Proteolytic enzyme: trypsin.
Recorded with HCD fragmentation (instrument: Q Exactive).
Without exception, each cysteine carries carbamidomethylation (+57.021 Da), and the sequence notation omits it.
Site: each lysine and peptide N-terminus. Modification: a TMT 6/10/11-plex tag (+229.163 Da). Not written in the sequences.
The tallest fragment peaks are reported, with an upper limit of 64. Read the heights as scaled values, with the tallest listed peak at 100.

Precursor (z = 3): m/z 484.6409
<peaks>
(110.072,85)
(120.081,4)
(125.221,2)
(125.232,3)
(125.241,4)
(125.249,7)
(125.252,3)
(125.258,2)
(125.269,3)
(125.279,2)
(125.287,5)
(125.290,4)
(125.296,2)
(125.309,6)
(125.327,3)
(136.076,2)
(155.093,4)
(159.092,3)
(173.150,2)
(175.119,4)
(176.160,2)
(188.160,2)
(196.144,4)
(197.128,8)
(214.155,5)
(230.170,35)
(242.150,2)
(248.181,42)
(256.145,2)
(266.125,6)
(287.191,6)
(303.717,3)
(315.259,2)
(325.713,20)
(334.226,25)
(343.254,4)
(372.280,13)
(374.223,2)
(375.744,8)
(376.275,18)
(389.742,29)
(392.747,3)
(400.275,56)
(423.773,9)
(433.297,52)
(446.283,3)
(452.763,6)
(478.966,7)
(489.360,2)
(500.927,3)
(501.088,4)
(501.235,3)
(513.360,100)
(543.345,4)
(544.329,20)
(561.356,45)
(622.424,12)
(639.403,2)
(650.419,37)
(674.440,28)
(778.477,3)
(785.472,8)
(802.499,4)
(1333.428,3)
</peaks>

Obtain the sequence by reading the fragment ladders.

For the precursor at m/z 484.6409 in charge state 3+, the neutral mass is 1450.901 Da.

y series, reading in from the C-terminus, initial value water plus a proton (19.018):
y1 376.275: +357.257 = K(+229.16)
y2 433.297: +57.022 = G
y3 561.356: +128.059 = Q
y4 674.440: +113.084 = L/I
y5 802.499: +128.059 = Q
The whole peptide (MH+) lies 649.41 above the last y ion, matching a gap, not read here

The b ions, taken from the N-terminus, build up from a proton (1.007):
b1 287.191: +286.184 = G with the terminal +229.16
b2 400.275: +113.084 = L/I
b3 513.360: +113.085 = L/I
b4 650.419: +137.059 = H
b5 778.477: +128.058 = Q

Answer: the peptide is GLIHQLQGK, with calculated mass 1450.903 Da. The masses do not tell L from I, so that choice is not read from the ladders.

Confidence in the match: near certain, 99%
Peak identities: 376.275 y1, 433.297 y2, 561.356 y3, 674.440 y4, 802.499 y5, 287.191 b1, 400.275 b2, 513.360 b3, 650.419 b4, 325.713 b4^2+, 778.477 b5, 389.742 b5^2+, 446.283 b6^2+, 543.345 y3-H2O, 544.329 y3-NH3, 785.472 y5-NH3, 372.280 a2, 622.424 a4, 478.966 prec-NH3^3+, 214.155 internal QL-CO, 242.150 internal QL, 266.125 internal HQ, 110.072 immonium H, 230.170 tag ion